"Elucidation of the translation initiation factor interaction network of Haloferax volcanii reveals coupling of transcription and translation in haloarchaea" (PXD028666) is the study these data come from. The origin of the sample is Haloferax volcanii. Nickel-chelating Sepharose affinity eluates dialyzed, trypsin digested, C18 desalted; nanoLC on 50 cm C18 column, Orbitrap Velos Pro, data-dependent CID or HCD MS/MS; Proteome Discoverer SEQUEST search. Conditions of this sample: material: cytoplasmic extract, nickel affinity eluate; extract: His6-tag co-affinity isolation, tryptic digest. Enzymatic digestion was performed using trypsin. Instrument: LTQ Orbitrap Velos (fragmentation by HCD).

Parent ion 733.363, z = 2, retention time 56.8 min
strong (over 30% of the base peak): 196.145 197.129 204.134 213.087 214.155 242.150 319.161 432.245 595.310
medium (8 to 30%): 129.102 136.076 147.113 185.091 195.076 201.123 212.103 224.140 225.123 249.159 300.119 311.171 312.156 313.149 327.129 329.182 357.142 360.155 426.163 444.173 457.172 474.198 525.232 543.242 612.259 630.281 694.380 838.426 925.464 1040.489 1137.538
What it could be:
  QLSPDSGSVYLDGK, 0.99
Modified residues: none; Explained intensity: 72%; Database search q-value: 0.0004; Precursor neutral mass: 1464.711 Da; Order taken from the database: Q1-L2, G7-S8
Annotation: 129.102 is y1-H2O; 136.076 is imm. Y; 147.113 is y1; 185.091 is internal SP; 201.123 is internal LS; 204.134 is y2; 213.087 is internal PD; 214.155 is a2; 224.140 is b2-H2O; 225.123 is b2-NH3; 242.150 is b2; 300.119 is internal SPD; 311.171 is b3-H2O; 312.156 is b3-NH3; 319.161 is y3; 329.182 is b3; 357.142 is internal PDSG; 432.245 is y4; 444.173 is internal PDSGS; 543.242 is internal PDSGSV; 595.310 is y5; 694.380 is y6; 838.426 is y8; 925.464 is y9; 1040.489 is y10; 1137.538 is y11